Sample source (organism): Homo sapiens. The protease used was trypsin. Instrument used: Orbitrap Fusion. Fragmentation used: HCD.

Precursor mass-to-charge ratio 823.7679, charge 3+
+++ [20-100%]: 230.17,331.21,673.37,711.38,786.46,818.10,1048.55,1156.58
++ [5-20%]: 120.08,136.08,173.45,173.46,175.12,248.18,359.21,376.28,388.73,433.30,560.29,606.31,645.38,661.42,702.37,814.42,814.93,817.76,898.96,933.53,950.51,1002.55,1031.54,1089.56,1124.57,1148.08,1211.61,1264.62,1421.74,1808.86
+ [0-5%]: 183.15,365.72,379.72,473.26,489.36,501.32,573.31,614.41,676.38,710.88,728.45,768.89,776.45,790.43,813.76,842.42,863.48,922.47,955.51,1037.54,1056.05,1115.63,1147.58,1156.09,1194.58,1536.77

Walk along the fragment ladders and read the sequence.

The precursor ion (m/z 823.7679, charge 3+) has a neutral mass of 2468.282 Da.

Starting from water plus a proton (19.018), the y series reads from the C-terminus:
y1 175.12: +156.10 = R
y3 661.42: +486.30 = a gap consistent with E + K(+229.16)
y4 776.45: +115.03 = tentatively D
y5 863.48: +87.03 = S
y6 950.51: +87.03 = S
y7 1037.54: +87.03 = S
y8 1124.57: +87.03 = S
y9 1211.61: +87.04 = S
y11 1421.74: +210.13 = a gap consistent with L/I + P
y12 1536.77: +115.03 = D
MH+ exceeds the last y ion by 932.52, corresponding to a gap of unknown composition

b series, read from the N-terminus, beginning at a proton (1.007):
b1 359.21: +358.20 = E with the terminal +229.16
b2 473.26: +114.05 = N
b3 560.29: +87.03 = S
b4 673.37: +113.08 = L/I
b5 786.46: +113.09 = L/I
b6 933.53: +147.07 = F
b7 1048.55: +115.02 = D
b? 1808.86: +760.31 = a gap of unknown composition
Delta mass, final b ion to full peptide (MH+ minus water): 642.42 = a gap of unknown composition

These steps get as far as (tmt)-ENSLLFD[210.13]SSSSS[115.03][486.30]R, leaving the gaps open. L is written for L/I.

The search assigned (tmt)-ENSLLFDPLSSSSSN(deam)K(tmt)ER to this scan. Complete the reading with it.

PL weighs 210.137, for the gap of 210.13.
N(deam) weighs 115.027, for the gap of 115.03.
K(tmt)E weighs 486.300, for the gap of 486.30.
The peptide's calculated mass is 2468.280 Da.

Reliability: 0.99
Marked peaks:
175.12  y1
661.42  y3
331.21  y3^2
776.45  y4
388.73  y4^2
863.48  y5
950.51  y6
1037.54  y7
1124.57  y8
1211.61  y9
606.31  y9^2
1421.74  y11
711.38  y11^2
1536.77  y12
768.89  y12^2
842.42  y13^2
898.96  y14^2
955.51  y15^2
1056.05  y17^2
359.21  b1
473.26  b2
560.29  b3
673.37  b4
786.46  b5
933.53  b6
1048.55  b7
1808.86  b15
379.72  y4-H2O^2
1194.58  y9-NH3
702.37  y11-H2O^2
645.38  a4
817.76  prec-H2O^3
818.10  prec-NH3^3
120.08  imm(F)
230.17  intact tag